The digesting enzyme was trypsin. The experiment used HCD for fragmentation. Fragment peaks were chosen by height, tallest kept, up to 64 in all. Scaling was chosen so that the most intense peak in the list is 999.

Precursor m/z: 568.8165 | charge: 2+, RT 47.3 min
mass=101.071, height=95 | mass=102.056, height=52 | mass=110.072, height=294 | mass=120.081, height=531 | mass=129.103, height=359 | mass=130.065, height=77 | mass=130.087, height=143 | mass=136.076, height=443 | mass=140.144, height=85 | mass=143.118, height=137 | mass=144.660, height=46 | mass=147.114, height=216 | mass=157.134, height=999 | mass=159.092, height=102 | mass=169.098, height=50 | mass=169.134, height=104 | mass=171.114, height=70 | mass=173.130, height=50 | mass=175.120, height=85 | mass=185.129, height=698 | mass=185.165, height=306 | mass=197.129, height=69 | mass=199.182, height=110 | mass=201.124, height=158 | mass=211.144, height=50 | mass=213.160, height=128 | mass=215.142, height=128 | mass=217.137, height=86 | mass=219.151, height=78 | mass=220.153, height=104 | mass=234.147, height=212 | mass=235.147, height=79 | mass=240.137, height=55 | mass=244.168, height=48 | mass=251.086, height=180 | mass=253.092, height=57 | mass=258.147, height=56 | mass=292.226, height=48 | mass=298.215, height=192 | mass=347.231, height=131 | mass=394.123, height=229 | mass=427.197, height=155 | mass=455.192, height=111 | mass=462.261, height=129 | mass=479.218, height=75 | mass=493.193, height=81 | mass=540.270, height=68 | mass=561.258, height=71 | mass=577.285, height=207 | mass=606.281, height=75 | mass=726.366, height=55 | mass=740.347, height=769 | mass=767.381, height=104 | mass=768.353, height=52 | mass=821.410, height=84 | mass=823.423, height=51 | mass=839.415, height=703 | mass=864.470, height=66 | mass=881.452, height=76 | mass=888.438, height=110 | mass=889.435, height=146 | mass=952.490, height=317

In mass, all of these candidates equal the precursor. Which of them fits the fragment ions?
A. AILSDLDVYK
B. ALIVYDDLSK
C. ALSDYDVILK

B. The counts of b and y ions that match are 5 for A, 10 for B and 3 for C.

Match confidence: 99%
Peaks accounted for: 147.114 = y1, 234.147 = y2, 347.231 = y3, 462.261 = y4, 577.285 = y5, 740.347 = y6, 839.415 = y7, 952.490 = y8, 185.129 = b2, 298.215 = b3, 129.103 = y1-H2O, 130.087 = y1-NH3, 821.410 = y7-H2O, 157.134 = a2, 173.130 = int(LS-CO), 185.165 = int(IV-CO), 201.124 = int(LS), 213.160 = int(IV), 493.193 = int(VYDD), 136.076 = imm Y